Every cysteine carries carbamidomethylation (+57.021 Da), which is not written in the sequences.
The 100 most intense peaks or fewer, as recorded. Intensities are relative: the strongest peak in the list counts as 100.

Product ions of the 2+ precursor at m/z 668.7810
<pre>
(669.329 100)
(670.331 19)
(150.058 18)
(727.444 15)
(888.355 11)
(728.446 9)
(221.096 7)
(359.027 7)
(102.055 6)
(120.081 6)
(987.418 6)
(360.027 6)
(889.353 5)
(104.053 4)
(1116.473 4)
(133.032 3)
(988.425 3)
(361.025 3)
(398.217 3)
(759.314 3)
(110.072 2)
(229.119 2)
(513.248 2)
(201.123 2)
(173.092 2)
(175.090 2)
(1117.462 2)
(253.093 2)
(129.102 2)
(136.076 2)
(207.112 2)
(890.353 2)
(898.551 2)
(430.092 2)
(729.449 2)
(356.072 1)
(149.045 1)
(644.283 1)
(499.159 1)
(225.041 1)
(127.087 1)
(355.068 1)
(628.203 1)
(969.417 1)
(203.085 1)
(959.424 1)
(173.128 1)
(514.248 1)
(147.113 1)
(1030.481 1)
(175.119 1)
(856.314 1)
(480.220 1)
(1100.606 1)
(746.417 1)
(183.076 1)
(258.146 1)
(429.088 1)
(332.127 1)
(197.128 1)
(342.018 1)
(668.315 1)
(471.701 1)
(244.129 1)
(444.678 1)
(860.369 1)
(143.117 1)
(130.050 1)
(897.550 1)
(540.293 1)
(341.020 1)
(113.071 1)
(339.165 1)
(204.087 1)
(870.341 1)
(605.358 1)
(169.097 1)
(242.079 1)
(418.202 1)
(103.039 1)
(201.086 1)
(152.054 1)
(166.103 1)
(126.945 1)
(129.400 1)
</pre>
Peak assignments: 102.055 = imm. E; 104.053 = imm. M; 110.072 = imm. H; 120.081 = imm. F; 150.058 = y1; 173.092 = internal EA-CO; 183.076 = internal EA-H2O; 201.086 = internal EA; 201.123 = internal EV-CO; 203.085 = y2-H2O; 221.096 = y2; 229.119 = internal EV; 253.093 = internal HD; 332.127 = y3-H2O; 398.217 = b3; 444.678 = b7^2+; 499.159 = internal HDMD; 513.248 = b4; 514.248 = b4 M+1; 644.283 = b5; 759.314 = b6; 870.341 = b7-H2O; 888.355 = b7; 889.353 = b7 M+1; 890.353 = b7 M+2; 959.424 = a8; 969.417 = b8-H2O; 987.418 = b8; 988.425 = b8 M+1; 1116.473 = b9
Suggested sequence: FIHDMDEVEAM - secure, 99%
Modifications: none | Monoisotopic mass: 1335.5475 Da | Error: -0.1 ppm | Measured neutral mass: 1335.547 Da | Cleavage: one end was not made by the enzyme | Stretches of unproven order: F1-H3

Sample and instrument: The proteins were cleaved with trypsin. The spectra come from Q Exactive HF, and fragmentation was by HCD.